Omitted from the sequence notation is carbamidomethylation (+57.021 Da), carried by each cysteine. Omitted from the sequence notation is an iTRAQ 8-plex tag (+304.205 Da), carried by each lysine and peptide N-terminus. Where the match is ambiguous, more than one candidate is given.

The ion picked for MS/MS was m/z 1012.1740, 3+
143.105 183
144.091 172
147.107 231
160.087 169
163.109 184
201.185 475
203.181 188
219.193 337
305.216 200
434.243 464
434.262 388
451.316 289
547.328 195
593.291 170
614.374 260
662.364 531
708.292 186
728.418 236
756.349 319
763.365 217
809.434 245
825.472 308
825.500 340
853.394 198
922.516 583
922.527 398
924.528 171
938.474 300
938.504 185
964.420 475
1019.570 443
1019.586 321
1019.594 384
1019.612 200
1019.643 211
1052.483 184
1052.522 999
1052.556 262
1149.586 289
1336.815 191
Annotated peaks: {"451.316": "y(1)", "614.374": "y(2)", "728.418": "y(3)", "825.472": "y(4)", "922.527": "y(5)", "1019.586": "y(6)", "434.262": "b(1)", "662.364": "b(3)", "809.434": "b(4)", "938.474": "b(5)", "1052.522": "b(6)", "1149.586": "b(7)", "708.292": "int. PPPWDD"}
Call: EIDFENPPPWDDQQPPPNYK
Estimated probability: 99%
Mods: only the fixed ones
Chemical formula: C125[13C]14H200N32[15N]2O42
Calculated monoisotopic mass: 3033.4970 Da
Observed mass: 3033.500 Da
Residues whose order the peaks leave open: I2-D3, P8-Q14

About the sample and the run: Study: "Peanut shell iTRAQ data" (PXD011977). Species of origin: Arachis hypogaea. Sample conditions: run type: fraction series; material: shell; extract: high-pH reversed-phase peptide fraction; itraq channels: mixed treatment conditions. Enzyme: trypsin. Acquired on TripleTOF 5600.